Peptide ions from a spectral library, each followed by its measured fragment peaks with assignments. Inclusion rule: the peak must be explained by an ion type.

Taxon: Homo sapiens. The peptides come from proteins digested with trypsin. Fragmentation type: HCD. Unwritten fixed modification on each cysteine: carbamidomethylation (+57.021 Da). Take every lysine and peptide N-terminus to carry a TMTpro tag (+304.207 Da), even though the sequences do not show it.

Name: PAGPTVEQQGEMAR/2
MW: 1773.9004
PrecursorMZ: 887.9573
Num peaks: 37
158.092 11 y1-NH3
175.119 52 y1
229.129 11 y2-NH3
246.156 8 y2
305.215 65 intact tag
360.170 12 y3-NH3
374.273 8 a1
377.196 36 y3
445.310 37 a2
473.305 78 b2
506.236 8 y4
530.326 56 b3
563.259 28 y5
674.292 9 y6-NH3
691.316 18 y6
700.435 8 a5
710.414 12 b5-H2O
728.426 30 b5
799.500 10 a6
801.363 10 y7-H2O
802.347 15 y7-NH3
809.484 10 b6-H2O
819.376 77 y7
827.494 35 b6
878.950 9 precursor-H2O++
879.449 11 precursor-NH3++
948.417 35 y8
956.536 41 b7
1047.484 23 y9
1084.592 16 b8
1148.535 13 y10
1228.560 9 y11-NH3
1245.586 74 y11
1285.585 9 y12-NH3
1302.607 100 y12
1373.644 50 y13
1398.718 10 b11
Certainty: 99%

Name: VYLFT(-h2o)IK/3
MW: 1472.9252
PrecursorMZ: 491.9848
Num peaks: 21
120.081 100 imm F
136.076 24 imm Y
169.133 2 internal T(-h2o)I-CO
197.129 5 internal T(-h2o)I
231.113 1 internal FT(-h2o)
305.215 17 intact tag
376.289 6 a1
397.760 1 y4++
404.285 32 b1
451.321 24 y1
539.353 5 a2
549.336 6 b2-H2O
564.406 4 y2
567.347 37 b2
652.437 4 a3
680.432 16 b3
794.511 8 y4
799.507 2 a4
827.503 2 b4
907.593 2 y5
910.539 1 b5
Certainty: 90%

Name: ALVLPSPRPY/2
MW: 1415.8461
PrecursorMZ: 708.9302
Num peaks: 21
112.087 18 imm R-NH3
136.076 22 imm Y
279.134 80 y2
305.216 65 intact tag
348.259 26 a1
376.253 61 b1
418.208 12 y3-NH3
438.246 12 internal PSPR
489.337 72 b2
515.261 39 y4-NH3
532.288 31 y4
569.867 36 b8++
588.406 100 b3
699.345 34 y6-NH3
701.490 89 b4
716.371 68 y6
812.428 12 y7-NH3
829.456 40 y7
885.575 18 b6
928.523 35 y8
1041.607 47 y9
Certainty: 99%

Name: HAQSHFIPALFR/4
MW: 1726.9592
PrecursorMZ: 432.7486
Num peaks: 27
110.071 90 imm H
120.081 100 imm F
141.102 13 internal PA-CO
158.092 14 y1-NH3
169.097 15 internal PA
175.118 47 y1
221.641 6 b1++
282.181 9 internal IPA
302.184 12 y5++
305.160 9 y2-NH3
305.216 22 intact tag
321.189 9 b3++
322.187 6 y2
355.701 10 b4-H2O++
364.707 7 b4++
424.228 21 b5-H2O++
435.270 9 y3
442.274 12 b1
506.308 22 y4
506.767 6 b6++
513.310 8 b2
586.336 5 y5-NH3
603.359 65 y5
641.368 23 b3
700.405 4 a4
710.390 11 b4-H2O
728.401 26 b4
Certainty: 99%

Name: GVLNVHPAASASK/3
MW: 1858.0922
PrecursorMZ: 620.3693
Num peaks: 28
110.071 100 imm H
141.102 11 internal PA-CO
169.097 15 internal PA
235.119 6 internal HP
240.134 8 internal PAA
305.215 10 intact tag
327.167 3 internal PAAS
362.237 5 b1
451.321 27 y1
461.305 18 b2
462.784 11 b6++
468.278 4 y7++
511.310 3 b7++
527.802 4 y8-H2O++
538.352 19 y2
546.827 5 b8++
574.390 17 b3
609.390 12 y3
660.439 6 a4
688.432 80 b4
696.422 20 y4
759.505 16 a5
767.459 18 y5
787.500 57 b5
838.496 12 y6
896.567 4 a6
924.559 8 b6
935.549 36 y7
Certainty: 99%

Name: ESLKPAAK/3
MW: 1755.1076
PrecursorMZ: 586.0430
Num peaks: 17
305.215 21 intact tag
406.262 4 a1
434.257 20 b1
451.320 21 y1
521.289 14 b2
522.356 18 y2
533.841 26 b4++
561.877 6 y5++
593.393 9 y3
606.377 8 a3
617.884 5 b6++
633.428 5 internal SLK
634.371 15 b3
653.404 6 b7++
661.935 6 y7++
690.445 100 y4
1066.674 6 b4
Certainty: 99%